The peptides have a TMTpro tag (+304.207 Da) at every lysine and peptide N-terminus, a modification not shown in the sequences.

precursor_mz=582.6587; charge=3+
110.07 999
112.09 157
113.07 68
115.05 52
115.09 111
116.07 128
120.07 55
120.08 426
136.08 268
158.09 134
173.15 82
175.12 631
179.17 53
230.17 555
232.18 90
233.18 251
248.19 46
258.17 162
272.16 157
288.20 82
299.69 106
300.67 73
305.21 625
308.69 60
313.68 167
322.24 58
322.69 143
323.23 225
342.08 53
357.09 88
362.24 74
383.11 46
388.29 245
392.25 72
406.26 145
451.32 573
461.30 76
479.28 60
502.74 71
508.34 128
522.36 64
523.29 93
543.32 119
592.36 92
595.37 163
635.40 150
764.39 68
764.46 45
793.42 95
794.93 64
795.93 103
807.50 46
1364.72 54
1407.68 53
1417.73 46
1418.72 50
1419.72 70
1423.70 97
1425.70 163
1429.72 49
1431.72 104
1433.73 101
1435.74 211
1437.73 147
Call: SSLMSEEAKR
Probability: 0.90
Other possibilities: none in contention
PTMs: only the fixed ones
Chemical formula: C61[13C]14H130N16[15N]4O24S
Theoretical neutral mass: 1744.9639 Da
Precursor error: -5.5 ppm
Backbone bonds with an ion: 5 of 9
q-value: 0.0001
Organism: Homo sapiens
Neutral mass: 1744.954 Da
Order taken from the database: M4-E6, E7-K9
Fragment matches:
110.07 999 unassigned
112.09 157 Imm-R-NH3
113.07 68 unassigned
115.05 52 unassigned
115.09 111 unassigned
116.07 128 unassigned
120.07 55 unassigned
120.08 426 unassigned
136.08 268 unassigned
158.09 134 y1-NH3
173.15 82 unassigned
175.12 631 y1
179.17 53 unassigned
230.17 555 unassigned
232.18 90 unassigned
233.18 251 unassigned
248.19 46 unassigned
258.17 162 unassigned
272.16 157 unassigned
288.20 82 unassigned
299.69 106 unassigned
300.67 73 unassigned
305.21 625 whole tag
308.69 60 unassigned
313.68 167 unassigned
322.24 58 unassigned
322.69 143 unassigned
323.23 225 unassigned
342.08 53 unassigned
357.09 88 unassigned
362.24 74 unassigned
383.11 46 unassigned
388.29 245 unassigned
392.25 72 b1
406.26 145 unassigned
451.32 573 unassigned
461.30 76 unassigned
479.28 60 b2
502.74 71 unassigned
508.34 128 unassigned
522.36 64 unassigned
523.29 93 unassigned
543.32 119 unassigned
592.36 92 b3
595.37 163 unassigned
635.40 150 unassigned
764.39 68 unassigned
764.46 45 unassigned
793.42 95 unassigned
794.93 64 unassigned
795.93 103 unassigned
807.50 46 y4
1364.72 54 unassigned
1407.68 53 unassigned
1417.73 46 unassigned
1418.72 50 unassigned
1419.72 70 unassigned
1423.70 97 unassigned
1425.70 163 unassigned
1429.72 49 unassigned
1431.72 104 unassigned
1433.73 101 unassigned
1435.74 211 unassigned
1437.73 147 unassigned

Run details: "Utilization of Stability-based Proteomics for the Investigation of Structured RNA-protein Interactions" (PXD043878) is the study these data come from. Organism(s): Homo sapiens. The sample: strain: LNCaP; material: nuclear lysate. Digestion enzyme: trypsin. Data were collected with HCD fragmentation on Orbitrap Exploris 480.